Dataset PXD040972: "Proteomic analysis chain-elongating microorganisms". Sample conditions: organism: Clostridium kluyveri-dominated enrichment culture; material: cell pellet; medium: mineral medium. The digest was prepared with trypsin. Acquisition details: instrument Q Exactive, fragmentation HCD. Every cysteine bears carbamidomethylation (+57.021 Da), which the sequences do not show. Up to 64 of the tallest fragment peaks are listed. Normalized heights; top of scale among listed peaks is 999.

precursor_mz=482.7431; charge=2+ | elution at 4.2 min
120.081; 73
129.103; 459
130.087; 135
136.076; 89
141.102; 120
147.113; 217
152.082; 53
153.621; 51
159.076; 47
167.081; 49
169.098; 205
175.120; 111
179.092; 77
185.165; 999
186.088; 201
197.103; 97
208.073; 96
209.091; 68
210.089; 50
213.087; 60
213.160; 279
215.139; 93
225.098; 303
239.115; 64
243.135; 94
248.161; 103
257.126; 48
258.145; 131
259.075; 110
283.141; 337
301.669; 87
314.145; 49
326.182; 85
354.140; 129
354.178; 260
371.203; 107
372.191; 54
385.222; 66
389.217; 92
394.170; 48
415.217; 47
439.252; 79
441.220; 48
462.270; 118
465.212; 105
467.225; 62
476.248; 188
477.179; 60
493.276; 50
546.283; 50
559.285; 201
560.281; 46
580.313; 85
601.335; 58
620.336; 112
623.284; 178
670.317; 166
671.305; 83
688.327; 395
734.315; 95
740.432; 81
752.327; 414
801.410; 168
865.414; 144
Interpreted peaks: y1-H2O 129.103, y1-NH3 130.087, y1 147.113, a2 185.165, b2 213.160, y2-NH3 258.145, y3-H2O 371.203, y3-NH3 372.191, y3 389.217, y4 476.248, int(M[Oxidation]SNQ) 477.179, y5-CH4SO 559.285, y5 623.284, y6-CH4SO 688.327, y6-H2O 734.315, y6 752.327, y7-CH4SO 801.410, y7 865.414
Possible identities: {"VLEM[Oxidation]SNQK": "very strong, 99%"}
Formula: C39H69N11O15S | Theoretical neutral mass: 963.4695 Da | Error: +2.2 ppm | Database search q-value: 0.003 | Precursor neutral mass: 963.472 Da